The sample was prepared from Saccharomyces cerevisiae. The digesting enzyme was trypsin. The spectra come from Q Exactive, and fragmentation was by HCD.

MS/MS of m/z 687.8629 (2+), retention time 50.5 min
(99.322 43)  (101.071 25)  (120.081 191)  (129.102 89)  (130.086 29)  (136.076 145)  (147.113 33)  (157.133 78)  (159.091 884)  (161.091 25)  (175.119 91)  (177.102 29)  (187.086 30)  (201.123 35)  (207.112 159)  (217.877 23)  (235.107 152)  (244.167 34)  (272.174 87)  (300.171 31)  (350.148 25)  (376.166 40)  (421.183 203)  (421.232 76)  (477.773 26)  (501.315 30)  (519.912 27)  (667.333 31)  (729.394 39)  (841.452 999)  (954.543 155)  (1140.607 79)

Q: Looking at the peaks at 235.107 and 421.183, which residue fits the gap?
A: The peaks are 186.076 apart, matching tryptophan (W) with residue mass 186.079.

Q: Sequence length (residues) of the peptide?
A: The peptide is 11 residues long.

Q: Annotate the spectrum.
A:
841.452 y7
159.091 Imm-W
421.183 b3
207.112 a2
954.543 y8
235.107 b2
136.076 Imm-Y
175.119 y1
272.174 internal-WL-CO
1140.607 y9
421.232 y7++
300.171 internal-WL
501.315 y4
477.773 y8++
350.148 internal-YW

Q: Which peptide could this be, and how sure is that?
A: AYWLPNENVIR, 99%

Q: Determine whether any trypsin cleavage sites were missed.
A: None were missed.

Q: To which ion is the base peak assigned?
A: The signal at m/z 841.452 is annotated y7: the last 7 residues (PNENVIR), charge 1+.